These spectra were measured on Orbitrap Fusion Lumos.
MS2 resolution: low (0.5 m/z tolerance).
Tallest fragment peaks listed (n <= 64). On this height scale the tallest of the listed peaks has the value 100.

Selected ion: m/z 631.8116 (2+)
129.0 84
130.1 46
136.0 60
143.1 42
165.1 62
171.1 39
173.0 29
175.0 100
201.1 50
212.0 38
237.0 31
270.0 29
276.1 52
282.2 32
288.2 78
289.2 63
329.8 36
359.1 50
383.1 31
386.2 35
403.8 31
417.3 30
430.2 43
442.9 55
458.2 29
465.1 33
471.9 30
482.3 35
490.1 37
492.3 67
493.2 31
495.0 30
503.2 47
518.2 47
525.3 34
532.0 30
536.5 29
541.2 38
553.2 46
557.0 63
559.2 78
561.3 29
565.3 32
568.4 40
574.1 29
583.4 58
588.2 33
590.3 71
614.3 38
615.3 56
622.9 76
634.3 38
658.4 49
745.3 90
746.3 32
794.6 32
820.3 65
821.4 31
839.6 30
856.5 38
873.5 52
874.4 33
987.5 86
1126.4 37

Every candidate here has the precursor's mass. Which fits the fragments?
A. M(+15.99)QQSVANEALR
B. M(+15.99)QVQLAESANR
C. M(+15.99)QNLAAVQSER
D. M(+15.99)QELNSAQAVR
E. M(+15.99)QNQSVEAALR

Pick E, M(+15.99)QNQSVEAALR.

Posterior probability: 0.99
Annotated peaks: 175.0 = y1; 288.2 = y2; 359.1 = y3; 430.2 = y4; 559.2 = y5; 658.4 = y6; 329.8 = y6(2+); 745.3 = y7; 873.5 = y8; 987.5 = y9; 276.1 = b2; 518.2 = b4; 270.0 = y2-H2O; 622.9 = prec-H2O(2+); 746.3 = y7+i; 874.4 = y8+i